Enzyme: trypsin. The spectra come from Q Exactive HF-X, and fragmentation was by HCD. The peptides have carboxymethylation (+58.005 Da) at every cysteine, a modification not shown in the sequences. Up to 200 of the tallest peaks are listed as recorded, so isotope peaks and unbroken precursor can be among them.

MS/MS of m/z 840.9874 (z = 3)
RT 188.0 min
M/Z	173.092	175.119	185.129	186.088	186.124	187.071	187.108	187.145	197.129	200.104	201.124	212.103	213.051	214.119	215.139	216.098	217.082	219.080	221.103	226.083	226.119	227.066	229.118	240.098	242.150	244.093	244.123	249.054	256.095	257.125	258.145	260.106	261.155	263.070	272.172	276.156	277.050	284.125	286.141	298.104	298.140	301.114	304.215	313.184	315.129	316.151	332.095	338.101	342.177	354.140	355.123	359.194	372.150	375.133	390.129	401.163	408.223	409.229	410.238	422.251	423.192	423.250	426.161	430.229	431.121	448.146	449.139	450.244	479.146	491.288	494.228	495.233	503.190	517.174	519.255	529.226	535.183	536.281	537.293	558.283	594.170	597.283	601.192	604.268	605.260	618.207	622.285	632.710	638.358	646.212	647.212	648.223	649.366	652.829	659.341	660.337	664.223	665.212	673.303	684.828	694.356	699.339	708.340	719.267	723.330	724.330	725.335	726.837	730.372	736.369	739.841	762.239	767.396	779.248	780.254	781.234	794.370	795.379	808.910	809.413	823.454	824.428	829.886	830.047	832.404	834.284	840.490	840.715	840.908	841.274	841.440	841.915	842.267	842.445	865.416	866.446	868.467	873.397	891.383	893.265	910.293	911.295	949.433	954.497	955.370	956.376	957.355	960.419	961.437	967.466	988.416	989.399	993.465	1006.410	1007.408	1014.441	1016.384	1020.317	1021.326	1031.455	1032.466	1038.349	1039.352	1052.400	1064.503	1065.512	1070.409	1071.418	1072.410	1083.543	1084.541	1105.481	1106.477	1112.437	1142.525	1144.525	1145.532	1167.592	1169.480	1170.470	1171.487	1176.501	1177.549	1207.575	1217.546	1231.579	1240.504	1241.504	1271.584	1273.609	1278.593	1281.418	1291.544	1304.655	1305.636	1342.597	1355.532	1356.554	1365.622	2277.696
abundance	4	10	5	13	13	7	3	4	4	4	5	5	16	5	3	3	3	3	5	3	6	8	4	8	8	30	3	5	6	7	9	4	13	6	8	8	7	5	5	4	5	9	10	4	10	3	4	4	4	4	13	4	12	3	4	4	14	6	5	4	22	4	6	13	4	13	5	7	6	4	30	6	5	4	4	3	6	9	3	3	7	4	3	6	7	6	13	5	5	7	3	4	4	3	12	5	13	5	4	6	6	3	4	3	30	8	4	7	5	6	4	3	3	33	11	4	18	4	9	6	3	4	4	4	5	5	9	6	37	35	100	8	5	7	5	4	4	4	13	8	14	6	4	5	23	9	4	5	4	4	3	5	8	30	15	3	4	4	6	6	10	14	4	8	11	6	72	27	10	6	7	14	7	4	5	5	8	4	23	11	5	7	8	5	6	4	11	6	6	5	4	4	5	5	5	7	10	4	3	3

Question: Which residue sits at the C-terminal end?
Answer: Lysine (K)

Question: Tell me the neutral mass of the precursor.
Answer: The m/z less the proton mass (1.00728), all multiplied by 3, is 2519.940 Da.

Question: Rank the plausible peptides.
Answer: NADM(+15.99)SEDMQQDAVDCATQAM(+15.99)EK
Assignment confidence: 0.99
Competing matches: none in contention

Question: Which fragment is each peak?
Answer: 1070.409: y9, 779.248: b7, 494.228: y4, 723.330: y6, 1006.410: y9-64, 244.093: internal QD, 1071.418: y9 iso1, 955.370: y8, 1169.480: y10, 423.192: y3, 794.370: y7, 1007.408: y9-64 iso1, 910.293: b8, 1038.349: b9, 1105.481: y10-64, 448.146: b4, 891.383: y8-64, 186.088: b2, 622.285: y5, 664.223: b6, 430.229: y4-64, 372.150: internal QQD, 1240.504: y11, 780.254: b7 iso1, 1355.532: y12, 315.129: internal QDA, 258.145: y2-18, 301.114: b3, 956.376: y8 iso1, 276.156: y2, 893.265: b8-17, 1052.400: y9-18, 724.330: y6 iso1, 257.125: internal QQ, 1106.477: y10-64 iso1, 277.050: internal DC, 187.071: internal AD, 605.260: y5-17, 646.212: b6-18, 495.233: y4 iso1, 604.268: y5-18, 479.146: internal DM(+15.99)SE, 911.295: b8 iso1, 1021.326: b9-17, 263.070: internal DM(+15.99), 1241.504: y11 iso1, 535.183: b5, 286.141: internal DAV, 730.372: y7-64, 249.054: internal DC-28, 212.103: y3(2+), 1291.544: y12-64, 503.190: internal DMQQ, 1039.352: b9 iso1, 1281.418: b11, 795.379: y7 iso1, 200.104: internal QA, 517.174: b5-18, 260.106: internal MQ, 359.194: y3-64, 431.121: b4-17, 725.335: y6 iso2, 401.163: internal DAVD, 173.092: internal AT, 647.212: b6-18 iso1, 217.082: internal SE, 219.080: internal AM(+15.99), 375.133: internal DMQ, 216.098: internal QD-28, 558.283: y5-64

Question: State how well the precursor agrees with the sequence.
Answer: Computed m/z 840.9872, giving +0.3 ppm error.

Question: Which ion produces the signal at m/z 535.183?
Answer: m/z: 535.183 | Ion: b5 | Description: the first 5 residues (NADMS), charge 1+

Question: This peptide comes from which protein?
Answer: Dynein light chain 2, cytoplasmic (Dynll2, Q9D0M5, Mus musculus), residues 10 to 31.